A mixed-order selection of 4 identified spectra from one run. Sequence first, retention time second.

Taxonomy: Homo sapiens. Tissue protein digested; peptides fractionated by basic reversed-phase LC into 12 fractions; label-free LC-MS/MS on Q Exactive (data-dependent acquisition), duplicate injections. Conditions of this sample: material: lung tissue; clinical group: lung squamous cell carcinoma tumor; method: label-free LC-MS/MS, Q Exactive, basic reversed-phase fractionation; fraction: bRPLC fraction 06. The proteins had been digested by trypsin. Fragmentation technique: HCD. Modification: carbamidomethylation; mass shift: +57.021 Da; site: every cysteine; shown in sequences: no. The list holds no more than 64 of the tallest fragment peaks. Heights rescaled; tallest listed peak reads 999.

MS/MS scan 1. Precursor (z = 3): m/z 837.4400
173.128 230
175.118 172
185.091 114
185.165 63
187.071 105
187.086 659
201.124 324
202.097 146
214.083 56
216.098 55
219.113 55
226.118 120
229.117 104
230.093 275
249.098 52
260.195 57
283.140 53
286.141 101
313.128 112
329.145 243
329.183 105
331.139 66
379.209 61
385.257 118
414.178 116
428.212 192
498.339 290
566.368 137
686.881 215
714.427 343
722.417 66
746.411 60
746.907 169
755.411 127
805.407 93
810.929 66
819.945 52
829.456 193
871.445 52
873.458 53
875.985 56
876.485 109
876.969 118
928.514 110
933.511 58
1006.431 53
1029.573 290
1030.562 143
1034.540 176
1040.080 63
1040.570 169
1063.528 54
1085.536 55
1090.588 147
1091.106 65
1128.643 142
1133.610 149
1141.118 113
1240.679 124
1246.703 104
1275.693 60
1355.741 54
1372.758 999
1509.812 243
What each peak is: 175.12 = y(1) | 385.26 = y(3) | 714.43 = y(6) | 829.46 = y(7) | 928.51 = y(8) | 1029.57 = y(9) | 1128.64 = y(10) | 1275.69 = y(11) | 1372.76 = y(12) | 686.88 = y(12)(2+) | 1509.81 = y(13) | 755.41 = y(13)(2+) | 875.99 = y(15)(2+) | 1040.08 = y(18)(2+) | 1090.59 = y(19)(2+) | 1141.12 = y(20)(2+) | 230.09 = b(1) | 331.14 = b(2) | 873.46 = b(7) | 1063.53 = b(18)(2+) | 1355.74 = y(12)-NH3 | 746.41 = y(13)-H2O(2+) | 746.91 = y(13)-NH3(2+) | 810.93 = y(14)-NH3(2+) | 313.13 = b(2)-H2O | 414.18 = b(3)-H2O | 202.10 = a(1) | 173.13 = internal VT-CO | 201.12 = internal VT | 216.10 = internal SQ | 329.18 = internal SQL | 379.21 = internal LQH | 876.49 = y(15)(2+) iso1
Candidate peptides: {"[+43.0058]-WTTSQLLQHPFVTVDSNKPIR": "99%"}
Retention time: 49.0 min

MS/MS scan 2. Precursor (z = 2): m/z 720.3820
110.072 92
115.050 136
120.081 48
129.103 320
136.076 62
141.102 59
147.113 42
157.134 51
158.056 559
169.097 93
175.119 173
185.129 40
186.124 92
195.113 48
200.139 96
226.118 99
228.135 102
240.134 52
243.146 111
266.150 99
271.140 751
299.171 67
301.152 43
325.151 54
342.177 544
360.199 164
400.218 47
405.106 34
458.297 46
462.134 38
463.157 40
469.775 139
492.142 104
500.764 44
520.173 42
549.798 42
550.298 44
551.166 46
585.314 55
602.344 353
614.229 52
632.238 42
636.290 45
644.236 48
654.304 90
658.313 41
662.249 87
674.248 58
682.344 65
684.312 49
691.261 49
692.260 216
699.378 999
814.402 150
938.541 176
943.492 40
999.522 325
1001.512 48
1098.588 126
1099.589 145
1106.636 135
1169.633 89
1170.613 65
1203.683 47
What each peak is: 175.12 = y(1) | 360.20 = y(3) | 699.38 = y(6) | 814.40 = y(7) | 999.52 = y(9) | 1098.59 = y(10) | 549.80 = y(10)(2+) | 1169.63 = y(11) | 585.31 = y(11)(2+) | 158.06 = b(1) | 271.14 = b(2) | 342.18 = b(3) | 682.34 = y(6)-NH3 | 325.15 = b(3)-NH3 | 243.15 = a(2) | 157.13 = internal IA-CO | 185.13 = internal IA | 186.12 = internal GK | 228.14 = internal AVG | 301.15 = internal GKD | 400.22 = internal VGKD | 550.30 = y(10)(2+) iso1 | 1099.59 = y(10) iso1
Candidate peptides: {"[+43.0058]-NIAVGKDPLEGQR": "99%"}
Retention time: 24.3 min

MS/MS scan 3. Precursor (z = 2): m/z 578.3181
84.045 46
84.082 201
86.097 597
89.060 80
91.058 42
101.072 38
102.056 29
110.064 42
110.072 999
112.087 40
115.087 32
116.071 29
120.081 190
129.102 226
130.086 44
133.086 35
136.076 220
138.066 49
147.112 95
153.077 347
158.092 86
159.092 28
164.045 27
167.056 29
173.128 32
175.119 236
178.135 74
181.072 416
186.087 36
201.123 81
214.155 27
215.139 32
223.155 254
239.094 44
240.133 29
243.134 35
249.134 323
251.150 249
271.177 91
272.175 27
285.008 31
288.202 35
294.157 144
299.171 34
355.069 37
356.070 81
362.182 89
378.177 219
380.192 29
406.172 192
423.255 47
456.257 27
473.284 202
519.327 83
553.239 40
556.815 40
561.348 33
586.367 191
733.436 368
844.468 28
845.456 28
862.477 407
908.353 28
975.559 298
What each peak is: 175.12 = y(1) | 288.20 = y(2) | 473.28 = y(4) | 586.37 = y(5) | 733.44 = y(6) | 862.48 = y(7) | 975.56 = y(8) | 181.07 = b(1) | 294.16 = b(2) | 158.09 = y(1)-NH3 | 271.18 = y(2)-NH3 | 456.26 = y(4)-NH3 | 844.47 = y(7)-H2O | 845.46 = y(7)-NH3 | 153.08 = a(1) | 186.09 = internal GQ | 215.14 = internal LE-CO | 243.13 = internal LE | 299.17 = internal LGQ | 84.05 = E-H2O immonium | 86.10 = L/I immonium | 101.07 = Q immonium | 102.06 = E immonium | 110.07 = H immonium | 112.09 = R-NH3 immonium | 120.08 = F immonium
Candidate peptides: {"[+43.0058]-HLEFLGQLR": "99%"}
Retention time: 43.2 min

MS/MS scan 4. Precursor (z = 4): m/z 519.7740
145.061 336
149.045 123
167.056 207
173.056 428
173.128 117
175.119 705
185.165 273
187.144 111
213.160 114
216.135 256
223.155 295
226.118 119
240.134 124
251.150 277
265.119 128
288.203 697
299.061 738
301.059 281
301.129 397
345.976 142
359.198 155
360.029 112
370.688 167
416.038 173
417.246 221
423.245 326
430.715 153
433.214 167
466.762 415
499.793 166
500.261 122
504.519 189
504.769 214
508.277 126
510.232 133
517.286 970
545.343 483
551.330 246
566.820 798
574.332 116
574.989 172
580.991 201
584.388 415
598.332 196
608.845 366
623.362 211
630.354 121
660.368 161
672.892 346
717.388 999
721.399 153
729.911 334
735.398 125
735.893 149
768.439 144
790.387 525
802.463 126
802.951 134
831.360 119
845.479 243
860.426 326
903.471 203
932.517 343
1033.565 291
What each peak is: 175.12 = y(1) | 288.20 = y(2) | 417.25 = y(3) | 545.34 = y(4) | 660.37 = y(5) | 717.39 = y(6) | 359.20 = y(6)(2+) | 845.48 = y(7) | 423.25 = y(7)(2+) | 932.52 = y(8) | 466.76 = y(8)(2+) | 1033.57 = y(9) | 517.29 = y(9)(2+) | 566.82 = y(10)(2+) | 623.36 = y(11)(2+) | 580.99 = y(15)(3+) | 173.06 = b(1) | 831.36 = b(6) | 508.28 = y(9)-H2O(2+) | 145.06 = a(1) | 185.17 = internal LV-CO | 213.16 = internal LV | 216.14 = internal SK | 301.13 = internal YH
Candidate peptides: {"[+43.0058]-EYHTEKLVTSKGDKELR": "99%"}
Retention time: 17.8 min